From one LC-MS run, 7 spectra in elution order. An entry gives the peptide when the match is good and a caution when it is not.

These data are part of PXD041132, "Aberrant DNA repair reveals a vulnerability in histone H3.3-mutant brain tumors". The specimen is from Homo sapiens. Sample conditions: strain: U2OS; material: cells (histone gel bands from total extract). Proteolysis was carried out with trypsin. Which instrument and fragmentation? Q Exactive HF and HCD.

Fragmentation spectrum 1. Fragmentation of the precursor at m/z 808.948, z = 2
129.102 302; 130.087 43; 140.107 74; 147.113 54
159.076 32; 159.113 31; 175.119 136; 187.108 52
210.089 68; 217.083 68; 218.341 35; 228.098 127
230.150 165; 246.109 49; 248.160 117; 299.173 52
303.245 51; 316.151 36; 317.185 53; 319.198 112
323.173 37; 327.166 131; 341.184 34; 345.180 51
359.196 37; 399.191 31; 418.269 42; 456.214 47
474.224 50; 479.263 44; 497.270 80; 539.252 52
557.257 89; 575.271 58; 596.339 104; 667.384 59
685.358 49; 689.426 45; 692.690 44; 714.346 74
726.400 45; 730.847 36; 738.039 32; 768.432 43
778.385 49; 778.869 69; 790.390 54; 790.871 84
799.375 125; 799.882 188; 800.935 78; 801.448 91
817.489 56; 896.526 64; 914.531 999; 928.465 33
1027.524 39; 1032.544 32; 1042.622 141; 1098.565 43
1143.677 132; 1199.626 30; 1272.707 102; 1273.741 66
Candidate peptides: {"ASSVETKPGASK[+56.0262]VATK": "highly likely, 85%"}
Ion assignments: 147.113 y1, 248.160 y2, 319.198 y3, 418.269 y4, 689.426 y6, 817.489 y8, 914.531 y9, 1042.622 y10, 1143.677 y11, 1272.707 y12, 159.076 b2, 246.109 b3, 345.180 b4, 474.224 b5, 575.271 b6, 928.465 b10, 1199.626 b12, 685.358 b14^2, 129.102 y1-18, 130.087 y1-17, 230.150 y2-18, 896.526 y9-18, 228.098 b3-18, 327.166 b4-18, 456.214 b5-18, 557.257 b6-18, 317.185 a4, 159.113 int SV-28, 187.108 int SV, 316.151 int SVE, 341.184 int ETK-18, 359.196 int ETK, 497.270 int PGASK[+56.0262], 596.339 int PGASK[+56.0262]V

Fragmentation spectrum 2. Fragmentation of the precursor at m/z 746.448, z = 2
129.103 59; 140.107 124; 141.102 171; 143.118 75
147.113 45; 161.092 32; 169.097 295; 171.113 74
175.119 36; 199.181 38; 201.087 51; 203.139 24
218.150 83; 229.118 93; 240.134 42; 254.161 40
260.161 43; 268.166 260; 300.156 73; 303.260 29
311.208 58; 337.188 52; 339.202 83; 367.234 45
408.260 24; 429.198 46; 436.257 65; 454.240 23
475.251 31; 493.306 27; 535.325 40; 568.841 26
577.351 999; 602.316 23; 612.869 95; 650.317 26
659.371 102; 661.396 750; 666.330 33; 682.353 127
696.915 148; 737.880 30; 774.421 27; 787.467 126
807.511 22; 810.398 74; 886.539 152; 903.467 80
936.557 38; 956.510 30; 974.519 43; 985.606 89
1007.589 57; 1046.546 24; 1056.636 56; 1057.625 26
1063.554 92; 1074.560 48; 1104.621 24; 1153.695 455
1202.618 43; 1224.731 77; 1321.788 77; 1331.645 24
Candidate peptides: {"VAPAPAVVKK[+56.0262]QEAK": "highly likely, 85%"}
Ion assignments: 147.113 y1, 218.150 y2, 475.251 y4, 659.371 y5, 787.467 y6, 886.539 y7, 985.606 y8, 493.306 y8^2, 1056.636 y9, 1153.695 y10, 577.351 y10^2, 1224.731 y11, 612.869 y11^2, 1321.788 y12, 661.396 y12^2, 696.915 y13^2, 171.113 b2, 268.166 b3, 339.202 b4, 436.257 b5, 129.103 y1-18, 568.841 y10-17^2, 408.260 b9-18^2, 143.118 a2, 311.208 a4, 141.102 int AP-28, 169.097 int AP, 201.087 int EA, 240.134 int APA, 337.188 int APAP, 367.234 int PAVV, 535.325 int PAPAVV

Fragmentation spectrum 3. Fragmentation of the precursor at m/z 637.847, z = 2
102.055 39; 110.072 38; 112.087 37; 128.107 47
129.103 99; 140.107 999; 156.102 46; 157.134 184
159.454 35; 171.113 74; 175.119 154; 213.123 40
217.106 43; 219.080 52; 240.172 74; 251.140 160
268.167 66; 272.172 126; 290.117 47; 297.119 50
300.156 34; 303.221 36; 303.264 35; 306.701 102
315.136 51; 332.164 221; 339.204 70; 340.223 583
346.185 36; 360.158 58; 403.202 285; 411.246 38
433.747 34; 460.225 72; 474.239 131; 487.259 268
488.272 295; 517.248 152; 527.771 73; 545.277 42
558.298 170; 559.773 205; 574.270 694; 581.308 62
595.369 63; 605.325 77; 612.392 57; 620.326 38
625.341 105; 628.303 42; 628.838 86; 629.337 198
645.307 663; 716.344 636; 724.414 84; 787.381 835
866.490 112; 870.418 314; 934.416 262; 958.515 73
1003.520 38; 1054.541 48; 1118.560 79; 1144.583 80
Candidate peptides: {"LGESFEK[+56.0262]RPR": "about even, 40%"}
Ion assignments: 175.119 y1, 272.172 y2, 612.392 y4, 488.272 y7^2, 581.308 y9^2, 171.113 b2, 300.156 b3, 1003.520 b8, 411.246 y3-17, 595.369 y4-17, 724.414 y5-17, 958.515 y7-17, 1144.583 y9-17, 628.838 p-18^2, 629.337 p-17^2, 102.055 immonium E, 112.087 immonium R-17

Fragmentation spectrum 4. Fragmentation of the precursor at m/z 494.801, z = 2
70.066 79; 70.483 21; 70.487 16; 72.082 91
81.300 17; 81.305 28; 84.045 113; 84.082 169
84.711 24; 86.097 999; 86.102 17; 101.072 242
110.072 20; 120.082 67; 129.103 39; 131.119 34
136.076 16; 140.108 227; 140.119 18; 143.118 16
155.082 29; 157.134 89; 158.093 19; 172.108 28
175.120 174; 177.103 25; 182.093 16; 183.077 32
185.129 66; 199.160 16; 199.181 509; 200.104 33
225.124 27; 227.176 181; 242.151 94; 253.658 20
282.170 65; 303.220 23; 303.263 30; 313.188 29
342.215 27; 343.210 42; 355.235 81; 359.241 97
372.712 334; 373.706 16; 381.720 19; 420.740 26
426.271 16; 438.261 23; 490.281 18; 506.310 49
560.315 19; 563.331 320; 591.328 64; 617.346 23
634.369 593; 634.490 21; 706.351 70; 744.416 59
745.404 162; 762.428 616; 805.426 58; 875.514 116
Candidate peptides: {"ILQAGFK[+56.0262]R": "highly likely, 90%"}
Ion assignments: 175.120 y1, 359.241 y2, 506.310 y3, 563.331 y4, 282.170 y4^2, 634.369 y5, 762.428 y6, 381.720 y6^2, 875.514 y7, 438.261 y7^2, 227.176 b2, 355.235 b3, 426.271 b4, 158.093 y1-17, 342.215 y2-17, 617.346 y5-17, 745.404 y6-17, 199.181 a2, 172.108 int QA-28, 200.104 int QA, 242.151 int LQ, 313.188 int LQA, 84.045 immonium Q-17, 86.097 immonium L/I, 101.072 immonium Q, 120.082 immonium F

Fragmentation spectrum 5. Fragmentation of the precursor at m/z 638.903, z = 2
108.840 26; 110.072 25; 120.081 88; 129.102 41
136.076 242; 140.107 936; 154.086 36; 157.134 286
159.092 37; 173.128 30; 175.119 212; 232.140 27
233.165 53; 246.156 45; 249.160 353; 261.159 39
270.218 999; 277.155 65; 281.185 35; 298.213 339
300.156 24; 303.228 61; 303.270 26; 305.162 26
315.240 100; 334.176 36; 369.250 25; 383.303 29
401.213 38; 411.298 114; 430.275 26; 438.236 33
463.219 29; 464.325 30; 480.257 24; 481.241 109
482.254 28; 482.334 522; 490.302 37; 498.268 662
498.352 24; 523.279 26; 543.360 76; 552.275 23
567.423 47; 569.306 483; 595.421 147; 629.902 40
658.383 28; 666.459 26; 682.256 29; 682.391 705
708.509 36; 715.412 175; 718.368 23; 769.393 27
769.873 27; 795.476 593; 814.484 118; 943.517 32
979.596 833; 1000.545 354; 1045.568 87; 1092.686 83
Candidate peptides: {"IK[+56.0262]K[+56.0262]LIPNPNK": "highly likely, 90%"}
Ion assignments: 261.159 y2, 569.306 y5, 682.391 y6, 795.476 y7, 979.596 y8, 490.302 y8^2, 298.213 b2, 482.334 b3, 595.421 b4, 708.509 b5, 129.102 y1-18, 552.275 y5-17, 281.185 b2-17, 464.325 b3-18, 270.218 a2, 567.423 a4, 629.902 p-18^2, 369.250 int K[+56.0262]K[+56.0262], 411.298 int K[+56.0262]LI

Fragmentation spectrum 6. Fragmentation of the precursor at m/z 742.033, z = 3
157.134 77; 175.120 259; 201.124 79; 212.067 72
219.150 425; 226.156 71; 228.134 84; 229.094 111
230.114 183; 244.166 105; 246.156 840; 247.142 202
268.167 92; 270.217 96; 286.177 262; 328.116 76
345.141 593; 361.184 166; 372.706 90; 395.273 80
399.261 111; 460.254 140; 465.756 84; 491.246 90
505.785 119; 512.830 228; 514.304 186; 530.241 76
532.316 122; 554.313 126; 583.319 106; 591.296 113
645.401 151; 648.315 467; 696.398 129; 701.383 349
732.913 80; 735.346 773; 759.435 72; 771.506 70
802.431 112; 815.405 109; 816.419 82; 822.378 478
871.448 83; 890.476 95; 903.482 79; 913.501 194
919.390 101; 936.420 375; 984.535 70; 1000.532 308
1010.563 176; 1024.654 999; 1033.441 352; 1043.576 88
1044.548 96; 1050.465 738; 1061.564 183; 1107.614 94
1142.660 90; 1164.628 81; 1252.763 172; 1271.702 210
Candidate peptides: {"FVTK[+56.0262]INMNGINNSSGMVDAR": "highly likely, 90%"}
Ion assignments: 175.120 y1, 246.156 y2, 361.184 y3, 460.254 y4, 591.296 y5, 648.315 y6, 735.346 y7, 822.378 y8, 936.420 y9, 1050.465 y10, 247.142 b2, 532.316 b4, 645.401 b5, 759.435 b6, 890.476 b7, 1061.564 b9, 919.390 y9-17, 1033.441 y10-17, 514.304 b4-18, 219.150 a2, 201.124 int VT, 228.134 int IN, 229.094 int NN, 268.167 int TK[+56.0262]-18, 286.177 int TK[+56.0262], 399.261 int TK[+56.0262]I

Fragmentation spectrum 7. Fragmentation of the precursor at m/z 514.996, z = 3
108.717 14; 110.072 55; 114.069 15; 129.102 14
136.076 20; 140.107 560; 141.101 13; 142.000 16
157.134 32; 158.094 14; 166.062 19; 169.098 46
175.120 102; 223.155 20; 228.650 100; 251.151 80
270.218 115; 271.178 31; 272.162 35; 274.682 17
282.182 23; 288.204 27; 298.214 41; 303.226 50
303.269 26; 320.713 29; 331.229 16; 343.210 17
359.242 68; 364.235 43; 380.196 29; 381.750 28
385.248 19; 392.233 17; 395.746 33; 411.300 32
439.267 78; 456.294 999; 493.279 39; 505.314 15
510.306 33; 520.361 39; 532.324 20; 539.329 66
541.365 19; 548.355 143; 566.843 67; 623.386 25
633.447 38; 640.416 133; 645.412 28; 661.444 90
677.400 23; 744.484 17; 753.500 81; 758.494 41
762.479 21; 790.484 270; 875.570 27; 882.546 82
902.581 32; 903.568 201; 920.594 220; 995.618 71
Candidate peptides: {"K[+56.0262]LIHLEIK[+56.0262]PAIR": "more likely than not, 80%", "[+56.0262]-KLIHLEIK[+56.0262]PAIR": "less likely, 5%"}
The site of the modification is ambiguous.
Ion assignments for the leading candidate: 175.120 y1, 288.204 y2, 359.242 y3, 456.294 y4, 228.650 y4^2, 640.416 y5, 320.713 y5^2, 753.500 y6, 882.546 y7, 995.618 y8, 566.843 y9^2, 623.386 y10^2, 298.214 b2, 411.300 b3, 548.355 b4, 274.682 b4^2, 661.444 b5, 331.229 b5^2, 790.484 b6, 395.746 b6^2, 903.568 b7, 158.094 y1-17, 271.178 y2-17, 439.267 y4-17, 157.134 a1, 270.218 a2, 520.361 a4, 633.447 a5, 875.570 a7, 141.101 int PA-28, 169.098 int PA, 223.155 int IH-28, 251.151 int IH, 282.182 int K[+56.0262]P, 364.235 int LIH, 380.196 int HLE, 493.279 int IHLE, 110.072 immonium H